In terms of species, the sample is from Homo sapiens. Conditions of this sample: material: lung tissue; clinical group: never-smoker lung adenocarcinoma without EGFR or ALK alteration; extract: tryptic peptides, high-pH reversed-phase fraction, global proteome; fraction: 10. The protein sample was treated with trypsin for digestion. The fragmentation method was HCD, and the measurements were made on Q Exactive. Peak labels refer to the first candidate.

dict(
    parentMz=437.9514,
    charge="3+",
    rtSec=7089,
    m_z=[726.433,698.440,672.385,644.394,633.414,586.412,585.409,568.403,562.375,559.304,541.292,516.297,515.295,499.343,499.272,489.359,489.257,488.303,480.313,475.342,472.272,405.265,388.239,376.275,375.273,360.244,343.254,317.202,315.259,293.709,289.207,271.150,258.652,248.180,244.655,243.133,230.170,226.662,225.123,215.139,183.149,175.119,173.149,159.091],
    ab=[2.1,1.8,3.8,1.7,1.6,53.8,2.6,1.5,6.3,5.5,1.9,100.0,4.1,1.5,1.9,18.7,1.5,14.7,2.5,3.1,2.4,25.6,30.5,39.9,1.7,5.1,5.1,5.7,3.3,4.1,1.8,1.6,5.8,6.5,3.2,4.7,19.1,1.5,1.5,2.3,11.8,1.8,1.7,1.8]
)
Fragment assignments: [(230.17, "whole tag"), (289.21, "a1+"), (293.71, "y3++"), (317.20, "b1+"), (360.24, "a2+"), (376.28, "y1+"), (388.24, "b2+"), (488.30, "a3+"), (489.36, "y2+"), (499.27, "b3-NH3+"), (516.30, "b3+"), (568.40, "y3-H2O+"), (586.41, "y3+"), (698.44, "a5+"), (726.43, "b5+")]
Call: [TMT6plex]-SAQPLPLK[TMT6plex]
Match probability: 99%
Molecular formula: C55[13C]8H108N12[15N]2O15; Theoretical neutral mass: 1310.8328 Da; Precursor mass error: -0.3 ppm; Explained intensity: 72%; Cleavages seen: 6 of 7; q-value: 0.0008; Protein match: Apoptotic chromatin condensation inducer in the nucleus (ACIN1, Q9UKV3); Residues: 525-532; Taxon: Homo sapiens; Observed mass: 1310.832 Da; Residues whose order the peaks leave open: P4-L5